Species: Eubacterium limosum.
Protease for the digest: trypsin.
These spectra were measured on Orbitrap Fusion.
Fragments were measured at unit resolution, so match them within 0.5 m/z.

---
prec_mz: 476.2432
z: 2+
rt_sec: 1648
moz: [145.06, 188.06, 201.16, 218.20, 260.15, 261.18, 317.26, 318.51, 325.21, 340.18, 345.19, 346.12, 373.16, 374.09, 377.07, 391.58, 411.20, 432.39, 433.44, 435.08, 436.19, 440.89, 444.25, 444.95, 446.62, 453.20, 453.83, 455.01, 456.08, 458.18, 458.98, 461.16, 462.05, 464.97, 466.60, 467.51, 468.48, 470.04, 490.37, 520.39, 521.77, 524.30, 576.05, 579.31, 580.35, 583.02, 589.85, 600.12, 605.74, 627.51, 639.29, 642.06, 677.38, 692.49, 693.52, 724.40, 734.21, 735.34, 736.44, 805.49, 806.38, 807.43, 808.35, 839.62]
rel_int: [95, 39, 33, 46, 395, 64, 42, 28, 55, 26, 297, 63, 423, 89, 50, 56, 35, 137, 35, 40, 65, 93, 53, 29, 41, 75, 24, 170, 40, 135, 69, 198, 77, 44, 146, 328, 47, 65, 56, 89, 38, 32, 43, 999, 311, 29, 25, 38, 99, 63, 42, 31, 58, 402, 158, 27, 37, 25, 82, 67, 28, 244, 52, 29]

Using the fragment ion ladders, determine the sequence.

A neutral mass of 950.472 Da follows from the precursor at m/z 476.2432 with charge 2+.

For the y series, read from the C-terminus and start from water plus a proton (19.018):
y2 218.20: +199.18 = a gap consistent with A + K/Q
y3 317.26: +99.06 = V
y4 432.39: +115.13 = D
y5 579.31: +146.92 = F
y6 692.49: +113.18 = L/I
y7 807.43: +114.94 = D
Beyond the last y ion, up to the whole peptide (MH+): 144.05 = a gap consistent with G + S

b-ion ladder, read starting at the N-terminus, from a single proton (1.007):
b2 145.06: +144.05 = a gap consistent with G + S
b3 260.15: +115.09 = D
b4 373.16: +113.01 = L/I
b5 520.39: +147.23 = F
b? 805.49: +285.10 = a gap consistent with E + R, or V + W
Subtracting water and the last b ion from MH+: 127.98 = K/Q

Between the cleavages of b 805.49 and y 218.20, by the precursor mass: 71.20 = A

Together the steps give {144.05}DLFDVA(K/Q), with each open stretch written as its mass. L stands for leucine or isoleucine, which have the same mass.

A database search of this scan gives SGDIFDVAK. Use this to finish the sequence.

SG accounts for the 144.05 gap (calc. 144.053).
Peptide mass: 950.471 Da (calculated).

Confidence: high, 99%
Peak identities:
218.20 y2+
317.26 y3+
432.39 y4+
579.31 y5+
692.49 y6+
807.43 y7+
145.06 b2+
260.15 b3+
373.16 b4+
520.39 b5+
805.49 b8+
201.16 y2-NH3+
345.19 a4+
467.51 precursor-H2O++
374.09 b4+ isotope
433.44 y4+ isotope
580.35 y5+ isotope
693.52 y6+ isotope
806.38 b8+ isotope
808.35 y7+ isotope